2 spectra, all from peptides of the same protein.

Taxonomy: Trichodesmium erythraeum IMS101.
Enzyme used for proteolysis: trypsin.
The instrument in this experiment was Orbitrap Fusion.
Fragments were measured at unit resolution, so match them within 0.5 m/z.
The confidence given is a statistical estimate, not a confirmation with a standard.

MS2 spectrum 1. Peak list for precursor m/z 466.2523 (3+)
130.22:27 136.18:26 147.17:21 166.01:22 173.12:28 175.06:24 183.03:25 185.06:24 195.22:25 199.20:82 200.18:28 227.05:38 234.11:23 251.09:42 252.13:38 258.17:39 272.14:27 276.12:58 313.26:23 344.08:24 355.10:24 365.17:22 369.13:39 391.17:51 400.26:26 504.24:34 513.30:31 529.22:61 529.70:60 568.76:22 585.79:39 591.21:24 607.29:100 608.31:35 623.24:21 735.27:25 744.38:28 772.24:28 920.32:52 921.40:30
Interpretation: LIIHGGAGSSLDEK, probability 99%
Labelled peaks: 147.17 y1; 276.12 y2; 391.17 y3; 504.24 y4; 591.21 y5; 735.27 y7; 920.32 y10; 529.22 y11++; 585.79 y12++; 227.05 b2; 199.20 a2; 921.40 y10 iso1

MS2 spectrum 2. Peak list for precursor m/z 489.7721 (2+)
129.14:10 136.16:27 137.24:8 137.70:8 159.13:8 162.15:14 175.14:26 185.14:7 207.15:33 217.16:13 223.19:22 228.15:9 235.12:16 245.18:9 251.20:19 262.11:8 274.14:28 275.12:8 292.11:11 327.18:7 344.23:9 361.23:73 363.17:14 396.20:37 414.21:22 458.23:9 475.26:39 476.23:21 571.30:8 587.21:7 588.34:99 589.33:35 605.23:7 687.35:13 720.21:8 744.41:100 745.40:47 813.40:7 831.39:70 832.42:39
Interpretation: FSGVINVSR, probability 99%
Labelled peaks: 175.14 y1; 262.11 y2; 361.23 y3; 475.26 y4; 588.34 y5; 687.35 y6; 744.41 y7; 831.39 y8; 235.12 b2; 292.11 b3; 245.18 y2-NH3; 458.23 y4-NH3; 571.30 y5-NH3; 813.40 y8-H2O; 217.16 b2-H2O; 274.14 b3-H2O; 207.15 a2; 363.17 a4; 344.23 y3-NH3 or y6++; 589.33 y5 iso1; 745.40 y7 iso1; 832.42 y8 iso1

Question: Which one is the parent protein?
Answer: Asparaginase (Tery_0258, Q119T2).

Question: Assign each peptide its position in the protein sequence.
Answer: LIIHGGAGSSLDEK (5-18), FSGVINVSR (90-98).

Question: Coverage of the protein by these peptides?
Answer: The covered part amounts to 23 of 307 residues (7%).